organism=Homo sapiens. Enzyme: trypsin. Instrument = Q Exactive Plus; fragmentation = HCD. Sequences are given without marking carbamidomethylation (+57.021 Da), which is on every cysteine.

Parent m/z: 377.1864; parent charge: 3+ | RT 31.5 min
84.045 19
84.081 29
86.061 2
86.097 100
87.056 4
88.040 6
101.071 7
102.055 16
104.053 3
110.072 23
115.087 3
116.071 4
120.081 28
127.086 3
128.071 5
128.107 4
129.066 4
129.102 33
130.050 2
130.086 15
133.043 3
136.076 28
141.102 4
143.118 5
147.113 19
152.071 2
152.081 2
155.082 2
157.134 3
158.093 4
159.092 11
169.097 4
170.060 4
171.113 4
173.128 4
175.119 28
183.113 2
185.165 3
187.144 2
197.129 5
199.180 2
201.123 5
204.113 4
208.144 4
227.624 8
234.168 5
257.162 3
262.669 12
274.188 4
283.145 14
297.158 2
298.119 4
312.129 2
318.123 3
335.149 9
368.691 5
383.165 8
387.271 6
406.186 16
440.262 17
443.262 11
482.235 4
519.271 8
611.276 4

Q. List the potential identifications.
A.
* SSHAVELACR: almost certain

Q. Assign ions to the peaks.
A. immonium E-H2O 84.045; immonium L/I 86.097; immonium E 102.055; immonium H 110.072; immonium C(cam) 133.043; y(1)-NH3 158.093; y(1) 175.119; b(3) 312.129; y(2)-NH3 318.123; y(2) 335.149; b(4) 383.165; y(3) 406.186; b(5) 482.235; y(4) 519.271; b(6) 611.276